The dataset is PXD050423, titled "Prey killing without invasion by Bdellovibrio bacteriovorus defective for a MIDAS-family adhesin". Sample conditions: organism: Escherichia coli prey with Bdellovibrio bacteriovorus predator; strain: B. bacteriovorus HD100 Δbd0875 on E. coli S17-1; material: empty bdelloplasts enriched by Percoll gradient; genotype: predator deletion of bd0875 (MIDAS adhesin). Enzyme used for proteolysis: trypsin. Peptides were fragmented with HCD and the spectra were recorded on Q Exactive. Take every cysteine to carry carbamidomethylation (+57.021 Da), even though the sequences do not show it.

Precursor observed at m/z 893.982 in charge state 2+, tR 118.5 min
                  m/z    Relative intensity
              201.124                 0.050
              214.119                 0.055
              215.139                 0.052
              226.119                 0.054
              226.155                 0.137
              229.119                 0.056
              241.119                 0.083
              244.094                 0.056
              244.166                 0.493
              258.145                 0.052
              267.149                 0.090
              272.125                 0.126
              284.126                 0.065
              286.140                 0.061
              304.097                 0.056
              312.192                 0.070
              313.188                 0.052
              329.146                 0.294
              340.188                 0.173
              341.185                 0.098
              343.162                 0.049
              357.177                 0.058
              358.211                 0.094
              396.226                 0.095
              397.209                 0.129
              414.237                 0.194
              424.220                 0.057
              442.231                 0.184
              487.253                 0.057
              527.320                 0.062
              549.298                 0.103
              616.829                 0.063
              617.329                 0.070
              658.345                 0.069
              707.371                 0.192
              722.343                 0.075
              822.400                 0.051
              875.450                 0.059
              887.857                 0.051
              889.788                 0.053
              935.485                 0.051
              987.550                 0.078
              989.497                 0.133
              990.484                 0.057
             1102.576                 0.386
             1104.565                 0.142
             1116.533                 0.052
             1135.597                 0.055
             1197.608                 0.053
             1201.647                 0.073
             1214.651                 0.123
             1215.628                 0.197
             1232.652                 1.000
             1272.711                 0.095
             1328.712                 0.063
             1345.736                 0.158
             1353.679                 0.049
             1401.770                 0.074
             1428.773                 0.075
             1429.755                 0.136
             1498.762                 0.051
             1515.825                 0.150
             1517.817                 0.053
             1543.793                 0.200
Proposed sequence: DGVGLLPTVLDVVENPK with a sodium ion in place of a proton (+21.982 Da); the site is not settled
Match confidence: probable, 90%
Peak labels:
internal TV: 201.124
internal GVG: 214.119
y2-H2O: 226.155
internal VE: 229.119
internal EN: 244.094
y2: 244.166
b3: 272.125
internal LPT: 312.192
b4: 329.146
y3-NH3: 341.185
internal VEN: 343.162
y3: 358.211
a5: 414.237
b5-H2O: 424.220
b5: 442.231
y4: 487.253
y11 2+: 616.829
y11 2+ M+1: 617.329
y7: 822.400
y8: 935.485
b11: 1102.576
y10: 1135.597
b12: 1201.647
y11-H2O: 1214.651
y11-NH3: 1215.628
y11: 1232.652
y12-NH3: 1328.712
y12: 1345.736
a14: 1401.770
b14: 1429.755
b15: 1543.793